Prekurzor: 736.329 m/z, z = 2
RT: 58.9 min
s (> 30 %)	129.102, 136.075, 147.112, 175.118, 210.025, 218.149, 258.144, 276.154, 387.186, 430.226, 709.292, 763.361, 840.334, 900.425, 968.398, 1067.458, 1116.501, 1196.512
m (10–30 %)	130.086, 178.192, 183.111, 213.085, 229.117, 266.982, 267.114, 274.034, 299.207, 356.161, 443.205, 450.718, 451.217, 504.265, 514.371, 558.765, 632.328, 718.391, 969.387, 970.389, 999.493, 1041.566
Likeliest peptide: C(pyrocam)VISEHMQVEEK, probability 70%
Precursor neutral mass: 1470.643 Da
Fragment ions: y1 at 147.112, y2 at 276.154, y4 at 504.265, y5 at 632.328, y6 at 763.361, y7 at 900.425, y7++ at 450.718, y9 at 1116.501, b3 at 356.161, b4 at 443.205, b6 at 709.292, b7 at 840.334, b8 at 968.398, b9 at 1067.458, b10 at 1196.512, y1-H2O at 129.102, y1-NH3 at 130.086, y2-H2O at 258.144, y3-H2O at 387.186, internal-VE at 229.117

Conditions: This one is from Homo sapiens. The sample: material: retinal pigment epithelium, organelle-enriched fraction; clinical group: early AMD (Minnesota Grading System stage 2). The peptides result from digestion with trypsin. Note that the instrument was Orbitrap Fusion Lumos.